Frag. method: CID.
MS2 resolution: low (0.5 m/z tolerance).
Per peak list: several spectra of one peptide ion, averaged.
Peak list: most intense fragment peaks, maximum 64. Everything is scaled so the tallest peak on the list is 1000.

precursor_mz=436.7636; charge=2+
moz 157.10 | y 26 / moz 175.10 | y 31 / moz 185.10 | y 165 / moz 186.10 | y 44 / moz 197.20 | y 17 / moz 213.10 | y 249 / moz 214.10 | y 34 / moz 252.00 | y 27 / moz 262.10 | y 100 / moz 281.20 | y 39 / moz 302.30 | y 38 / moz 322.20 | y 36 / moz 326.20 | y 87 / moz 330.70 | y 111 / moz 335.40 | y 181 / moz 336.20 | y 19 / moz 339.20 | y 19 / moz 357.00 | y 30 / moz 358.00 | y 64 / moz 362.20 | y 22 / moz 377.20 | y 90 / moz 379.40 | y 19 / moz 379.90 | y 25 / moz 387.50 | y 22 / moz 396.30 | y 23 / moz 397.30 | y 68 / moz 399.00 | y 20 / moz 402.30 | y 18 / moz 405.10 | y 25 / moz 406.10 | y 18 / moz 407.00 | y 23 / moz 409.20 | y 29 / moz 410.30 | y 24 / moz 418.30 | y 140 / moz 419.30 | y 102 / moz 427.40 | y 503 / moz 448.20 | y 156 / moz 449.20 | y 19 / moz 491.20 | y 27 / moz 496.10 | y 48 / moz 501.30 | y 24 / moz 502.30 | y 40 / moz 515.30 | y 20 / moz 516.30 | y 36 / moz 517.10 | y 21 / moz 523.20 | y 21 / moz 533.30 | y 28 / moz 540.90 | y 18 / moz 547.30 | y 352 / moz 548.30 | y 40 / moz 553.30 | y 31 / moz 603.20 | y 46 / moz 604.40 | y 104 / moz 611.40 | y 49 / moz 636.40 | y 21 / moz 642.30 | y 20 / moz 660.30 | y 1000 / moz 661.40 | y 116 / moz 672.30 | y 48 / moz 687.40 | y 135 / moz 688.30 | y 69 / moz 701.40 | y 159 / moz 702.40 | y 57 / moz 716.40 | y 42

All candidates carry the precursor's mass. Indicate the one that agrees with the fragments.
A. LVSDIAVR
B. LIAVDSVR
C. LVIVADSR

Option C. Ion matches (b and y): 5 for A, 3 for B and 12 for C.

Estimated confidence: 0.99
Annotated peaks: y1 +R = 175.10, y2 +S = 262.10, y3 +D = 377.20, y4 +A = 448.20, y5 +V = 547.30, y6 +I = 660.30, y6++ = 330.70, b2 +LV = 213.10, b3 +I = 326.20, b6 +VAD = 611.40, y1-H2O = 157.10, a2 = 185.10, a4 = 397.30, p-H2O++ = 427.40, y4 iso1 = 449.20, y5 iso1 = 548.30, y6 iso1 = 661.40